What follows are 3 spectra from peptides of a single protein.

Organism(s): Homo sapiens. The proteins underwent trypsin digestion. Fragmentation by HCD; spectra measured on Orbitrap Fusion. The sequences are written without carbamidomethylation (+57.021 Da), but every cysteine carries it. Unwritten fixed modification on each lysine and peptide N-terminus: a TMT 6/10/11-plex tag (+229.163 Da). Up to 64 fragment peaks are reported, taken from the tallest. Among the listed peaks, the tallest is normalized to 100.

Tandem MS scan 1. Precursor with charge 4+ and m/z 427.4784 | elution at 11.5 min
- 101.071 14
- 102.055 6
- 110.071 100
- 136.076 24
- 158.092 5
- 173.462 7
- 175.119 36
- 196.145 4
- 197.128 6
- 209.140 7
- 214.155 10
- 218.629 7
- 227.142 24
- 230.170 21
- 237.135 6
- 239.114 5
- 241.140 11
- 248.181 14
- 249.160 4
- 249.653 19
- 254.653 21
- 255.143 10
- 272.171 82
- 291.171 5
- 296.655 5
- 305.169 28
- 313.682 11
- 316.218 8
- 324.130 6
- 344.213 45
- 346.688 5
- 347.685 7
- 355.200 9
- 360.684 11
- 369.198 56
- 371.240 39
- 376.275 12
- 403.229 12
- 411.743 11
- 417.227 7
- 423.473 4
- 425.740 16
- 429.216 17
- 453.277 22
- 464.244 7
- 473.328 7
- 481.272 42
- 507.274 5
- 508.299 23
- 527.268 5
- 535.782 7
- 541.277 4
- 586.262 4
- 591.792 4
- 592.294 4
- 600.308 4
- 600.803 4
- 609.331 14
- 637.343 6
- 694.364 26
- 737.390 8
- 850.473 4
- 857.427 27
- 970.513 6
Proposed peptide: NHQQIYGEHVPR
Confidence: 99%
Alternative assignments: none
Assigned peaks:
- 101.071 14 [immonium Q]
- 102.055 6 [immonium E]
- 110.071 100 [immonium H]
- 136.076 24 [immonium Y]
- 158.092 5 [y1-NH3]
- 173.462 7 [unassigned]
- 175.119 36 [y1]
- 196.145 4 [unassigned]
- 197.128 6 [VP internal]
- 209.140 7 [HV-CO internal]
- 214.155 10 [unassigned]
- 218.629 7 [unassigned]
- 227.142 24 [unassigned]
- 230.170 21 [whole tag]
- 237.135 6 [HV internal]
- 239.114 5 [unassigned]
- 241.140 11 [b2++]
- 248.181 14 [unassigned]
- 249.160 4 [unassigned]
- 249.653 19 [unassigned]
- 254.653 21 [y4++]
- 255.143 10 [y2-NH3]
- 272.171 82 [y2]
- 291.171 5 [unassigned]
- 296.655 5 [b3-NH3++]
- 305.169 28 [b3++]
- 313.682 11 [unassigned]
- 316.218 8 [a1]
- 324.130 6 [GEH internal]
- 344.213 45 [b1]
- 346.688 5 [unassigned]
- 347.685 7 [y6++]
- 355.200 9 [unassigned]
- 360.684 11 [b4-NH3++]
- 369.198 56 [b4++]
- 371.240 39 [y3]
- 376.275 12 [unassigned]
- 403.229 12 [unassigned]
- 411.743 11 [unassigned]
- 417.227 7 [b5-NH3++]
- 423.473 4 [unassigned]
- 425.740 16 [b5++]
- 429.216 17 [y7++]
- 453.277 22 [a2]
- 464.244 7 [b2-NH3]
- 473.328 7 [unassigned]
- 481.272 42 [b2]
- 507.274 5 [b6++]
- 508.299 23 [y4]
- 527.268 5 [b7-NH3++]
- 535.782 7 [b7++]
- 541.277 4 [y9-NH3++]
- 586.262 4 [unassigned]
- 591.792 4 [b8-NH3++]
- 592.294 4 [b8-NH3++ 13C]
- 600.308 4 [b8++]
- 600.803 4 [unassigned]
- 609.331 14 [b3]
- 637.343 6 [y5]
- 694.364 26 [y6]
- 737.390 8 [b4]
- 850.473 4 [b5]
- 857.427 27 [y7]
- 970.513 6 [y8]

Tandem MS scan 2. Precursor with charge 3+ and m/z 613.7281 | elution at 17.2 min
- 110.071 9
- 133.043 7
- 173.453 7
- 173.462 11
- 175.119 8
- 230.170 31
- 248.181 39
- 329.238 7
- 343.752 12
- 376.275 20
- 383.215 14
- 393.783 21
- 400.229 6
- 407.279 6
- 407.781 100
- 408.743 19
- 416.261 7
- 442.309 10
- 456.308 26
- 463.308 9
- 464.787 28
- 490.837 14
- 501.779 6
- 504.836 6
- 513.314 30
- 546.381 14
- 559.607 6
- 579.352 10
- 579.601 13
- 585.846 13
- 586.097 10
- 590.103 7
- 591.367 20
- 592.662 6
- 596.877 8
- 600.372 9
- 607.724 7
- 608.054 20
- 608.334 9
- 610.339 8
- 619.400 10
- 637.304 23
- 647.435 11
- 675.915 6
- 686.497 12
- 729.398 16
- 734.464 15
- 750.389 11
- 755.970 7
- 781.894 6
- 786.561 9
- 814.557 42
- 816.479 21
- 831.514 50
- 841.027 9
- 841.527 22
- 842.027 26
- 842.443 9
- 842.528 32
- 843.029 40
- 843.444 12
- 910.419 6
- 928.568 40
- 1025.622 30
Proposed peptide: VKQPPPSTGLK
Confidence: 99%
Alternative assignments: none
Assigned peaks:
- 110.071 9 [unassigned]
- 133.043 7 [unassigned]
- 173.453 7 [unassigned]
- 173.462 11 [unassigned]
- 175.119 8 [unassigned]
- 230.170 31 [whole tag]
- 248.181 39 [unassigned]
- 329.238 7 [b1]
- 343.752 12 [b2++]
- 376.275 20 [y1]
- 383.215 14 [unassigned]
- 393.783 21 [unassigned]
- 400.229 6 [unassigned]
- 407.279 6 [unassigned]
- 407.781 100 [b3++]
- 408.743 19 [unassigned]
- 416.261 7 [y6++]
- 442.309 10 [unassigned]
- 456.308 26 [b4++]
- 463.308 9 [unassigned]
- 464.787 28 [y7++]
- 490.837 14 [unassigned]
- 501.779 6 [unassigned]
- 504.836 6 [b5++]
- 513.314 30 [y8++]
- 546.381 14 [y3]
- 559.607 6 [unassigned]
- 579.352 10 [unassigned]
- 579.601 13 [unassigned]
- 585.846 13 [unassigned]
- 586.097 10 [unassigned]
- 590.103 7 [unassigned]
- 591.367 20 [unassigned]
- 592.662 6 [unassigned]
- 596.877 8 [b7++]
- 600.372 9 [unassigned]
- 607.724 7 [p-H2O+++]
- 608.054 20 [p-NH3+++]
- 608.334 9 [unassigned]
- 610.339 8 [unassigned]
- 619.400 10 [unassigned]
- 637.304 23 [unassigned]
- 647.435 11 [y4]
- 675.915 6 [b9++]
- 686.497 12 [b2]
- 729.398 16 [unassigned]
- 734.464 15 [y5]
- 750.389 11 [unassigned]
- 755.970 7 [y10++]
- 781.894 6 [unassigned]
- 786.561 9 [a3]
- 814.557 42 [b3]
- 816.479 21 [unassigned]
- 831.514 50 [y6]
- 841.027 9 [unassigned]
- 841.527 22 [unassigned]
- 842.027 26 [unassigned]
- 842.443 9 [unassigned]
- 842.528 32 [unassigned]
- 843.029 40 [unassigned]
- 843.444 12 [unassigned]
- 910.419 6 [unassigned]
- 928.568 40 [y7]
- 1025.622 30 [y8]

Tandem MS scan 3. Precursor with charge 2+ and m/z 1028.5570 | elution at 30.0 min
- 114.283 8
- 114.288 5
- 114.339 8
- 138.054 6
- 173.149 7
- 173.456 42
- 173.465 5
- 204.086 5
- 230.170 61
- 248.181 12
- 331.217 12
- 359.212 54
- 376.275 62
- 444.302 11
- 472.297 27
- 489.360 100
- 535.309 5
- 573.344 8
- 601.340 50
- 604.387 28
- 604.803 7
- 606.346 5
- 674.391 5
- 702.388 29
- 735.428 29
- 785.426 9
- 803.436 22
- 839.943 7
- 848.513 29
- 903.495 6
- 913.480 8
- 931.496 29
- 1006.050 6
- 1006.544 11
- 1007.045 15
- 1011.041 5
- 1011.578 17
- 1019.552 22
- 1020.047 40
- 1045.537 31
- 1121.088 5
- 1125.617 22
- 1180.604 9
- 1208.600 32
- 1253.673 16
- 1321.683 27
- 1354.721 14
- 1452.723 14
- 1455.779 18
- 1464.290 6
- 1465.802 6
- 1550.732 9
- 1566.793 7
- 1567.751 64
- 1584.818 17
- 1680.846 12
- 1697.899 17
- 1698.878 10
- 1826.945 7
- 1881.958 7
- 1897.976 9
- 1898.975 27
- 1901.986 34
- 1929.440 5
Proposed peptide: EIETTQNYLMDIK
Confidence: 99%
Alternative assignments: none
Assigned peaks:
- 114.283 8 [unassigned]
- 114.288 5 [unassigned]
- 114.339 8 [unassigned]
- 138.054 6 [unassigned]
- 173.149 7 [unassigned]
- 173.456 42 [unassigned]
- 173.465 5 [unassigned]
- 204.086 5 [unassigned]
- 230.170 61 [whole tag]
- 248.181 12 [unassigned]
- 331.217 12 [a1]
- 359.212 54 [b1]
- 376.275 62 [y1]
- 444.302 11 [a2]
- 472.297 27 [b2]
- 489.360 100 [y2]
- 535.309 5 [unassigned]
- 573.344 8 [a3]
- 601.340 50 [b3]
- 604.387 28 [y3]
- 604.803 7 [unassigned]
- 606.346 5 [unassigned]
- 674.391 5 [a4]
- 702.388 29 [b4]
- 735.428 29 [y4]
- 785.426 9 [b5-H2O]
- 803.436 22 [b5]
- 839.943 7 [unassigned]
- 848.513 29 [y5]
- 903.495 6 [a6]
- 913.480 8 [b6-H2O]
- 931.496 29 [b6]
- 1006.050 6 [unassigned]
- 1006.544 11 [unassigned]
- 1007.045 15 [unassigned]
- 1011.041 5 [unassigned]
- 1011.578 17 [y6]
- 1019.552 22 [p-H2O++]
- 1020.047 40 [p-NH3++]
- 1045.537 31 [b7]
- 1121.088 5 [unassigned]
- 1125.617 22 [y7]
- 1180.604 9 [a8]
- 1208.600 32 [b8]
- 1253.673 16 [y8]
- 1321.683 27 [b9]
- 1354.721 14 [y9]
- 1452.723 14 [b10]
- 1455.779 18 [y10]
- 1464.290 6 [unassigned]
- 1465.802 6 [unassigned]
- 1550.732 9 [b11-NH3]
- 1566.793 7 [y11-H2O]
- 1567.751 64 [b11]
- 1584.818 17 [y11]
- 1680.846 12 [b12]
- 1697.899 17 [y12]
- 1698.878 10 [unassigned]
- 1826.945 7 [unassigned]
- 1881.958 7 [unassigned]
- 1897.976 9 [unassigned]
- 1898.975 27 [unassigned]
- 1901.986 34 [unassigned]
- 1929.440 5 [unassigned]

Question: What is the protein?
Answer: Sperm-associated antigen 17 (SPAG17, Q6Q759).